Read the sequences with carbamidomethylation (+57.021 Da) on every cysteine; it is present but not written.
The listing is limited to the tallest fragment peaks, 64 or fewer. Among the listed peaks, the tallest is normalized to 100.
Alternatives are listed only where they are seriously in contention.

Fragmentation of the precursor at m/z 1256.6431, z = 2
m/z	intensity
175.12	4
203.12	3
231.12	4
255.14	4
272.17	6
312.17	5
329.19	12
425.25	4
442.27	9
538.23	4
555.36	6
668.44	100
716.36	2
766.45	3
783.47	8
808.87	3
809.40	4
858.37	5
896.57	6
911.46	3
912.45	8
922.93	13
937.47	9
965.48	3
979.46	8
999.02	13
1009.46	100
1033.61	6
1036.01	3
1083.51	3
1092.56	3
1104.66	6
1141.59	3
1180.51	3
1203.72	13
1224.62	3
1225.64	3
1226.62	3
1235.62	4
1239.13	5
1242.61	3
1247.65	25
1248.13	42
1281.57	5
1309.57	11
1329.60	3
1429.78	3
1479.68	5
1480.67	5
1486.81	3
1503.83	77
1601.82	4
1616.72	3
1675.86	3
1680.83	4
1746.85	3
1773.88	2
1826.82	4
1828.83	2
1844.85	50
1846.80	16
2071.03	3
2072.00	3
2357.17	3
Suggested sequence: VMVGESLVGDGNEVAHIDLIIGPR and a sodium ion in place of a proton (+21.982 Da), position not fixed by the fragments (90%)
Measured neutral mass: 2511.272 Da
Labelled peaks: 175.12 (y1) | 203.12 (a2) | 231.12 (b2) | 255.14 (y2-NH3) | 272.17 (y2) | 312.17 (y3-NH3) | 329.19 (y3) | 425.25 (y4-NH3) | 442.27 (y4) | 538.23 (b5) | 555.36 (y5) | 668.44 (y6) | 766.45 (y7-NH3) | 783.47 (y7) | 808.87 (b16^2+) | 896.57 (y8) | 922.93 (b18^2+) | 979.46 (b19^2+) | 1009.46 (b10) | 1033.61 (y9) | 1036.01 (b20^2+) | 1092.56 (b21^2+) | 1104.66 (y10) | 1141.59 (y22^2+) | 1180.51 (b12) | 1203.72 (y11) | 1247.65 (parent-H2O^2+) | 1248.13 (parent-NH3^2+) | 1281.57 (a13) | 1309.57 (b13) | 1429.78 (y13-NH3) | 1479.68 (b15) | 1486.81 (y14-NH3) | 1503.83 (y14) | 1601.82 (y15-NH3) | 1616.72 (b16) | 1675.86 (y16) | 1826.82 (b18-H2O) | 1844.85 (b18) | 2071.03 (b20)

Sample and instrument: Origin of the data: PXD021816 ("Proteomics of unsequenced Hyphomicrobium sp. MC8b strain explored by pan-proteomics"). In terms of species, the sample is from Hyphomicrobium sp. MC8b. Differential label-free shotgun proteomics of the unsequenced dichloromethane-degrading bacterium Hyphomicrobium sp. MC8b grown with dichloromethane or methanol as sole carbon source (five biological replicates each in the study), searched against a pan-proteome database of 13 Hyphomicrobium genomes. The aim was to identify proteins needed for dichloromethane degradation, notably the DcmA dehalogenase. Recorded for this sample: strain: MC8b; material: cells; medium: mineral minimal medium; time: exponential phase; genome: PRJEB40967. Digestion enzyme: trypsin. Data acquired on Q Exactive HF.